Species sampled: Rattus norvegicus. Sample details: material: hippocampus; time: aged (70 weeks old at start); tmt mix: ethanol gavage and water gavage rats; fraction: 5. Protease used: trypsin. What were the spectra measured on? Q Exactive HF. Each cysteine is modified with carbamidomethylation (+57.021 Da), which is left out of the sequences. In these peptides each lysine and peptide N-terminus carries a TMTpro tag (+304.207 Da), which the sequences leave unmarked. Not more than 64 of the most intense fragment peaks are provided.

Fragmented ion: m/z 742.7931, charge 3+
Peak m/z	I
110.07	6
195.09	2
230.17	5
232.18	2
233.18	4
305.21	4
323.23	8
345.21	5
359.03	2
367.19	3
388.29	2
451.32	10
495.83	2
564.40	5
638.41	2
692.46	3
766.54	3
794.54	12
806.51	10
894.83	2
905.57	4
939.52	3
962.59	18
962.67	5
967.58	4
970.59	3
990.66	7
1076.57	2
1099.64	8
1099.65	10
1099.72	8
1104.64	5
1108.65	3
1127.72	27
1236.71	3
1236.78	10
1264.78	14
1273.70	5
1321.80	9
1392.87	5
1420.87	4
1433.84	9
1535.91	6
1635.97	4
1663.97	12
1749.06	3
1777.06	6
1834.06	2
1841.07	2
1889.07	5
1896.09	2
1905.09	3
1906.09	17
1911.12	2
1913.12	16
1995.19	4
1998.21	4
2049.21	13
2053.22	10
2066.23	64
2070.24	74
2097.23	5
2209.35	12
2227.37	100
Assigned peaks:
ion	m/z
b5+	1127.72
y6+	962.59
b6+	1264.78
b2+	794.54
y1+	451.32
y7+	1099.65
y4+	806.51
a6+	1236.78
b7+	1321.80
a5+	1099.72
b4+	990.66
immonium H	110.07
y2+	564.40
a4+	962.67
a8+	1392.87
b8+	1420.87
cleaved tag	305.21
y5+	905.57
y3+	692.46
y8+	1236.71
a2+	766.54
b4++	495.83
Leading candidate: GKPVHHGVNQLK
Probability: 0.99
Modifications: only the fixed ones
Molecular formula: C82[13C]21H171N23[15N]6O24
Precursor mass error: -0.2 ppm
Backbone bonds with an ion: 9 of 11
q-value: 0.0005
Measured neutral mass: 2225.357 Da
Termini: one end was not made by the enzyme
Order not shown by the fragments: G1-K2, P3-V4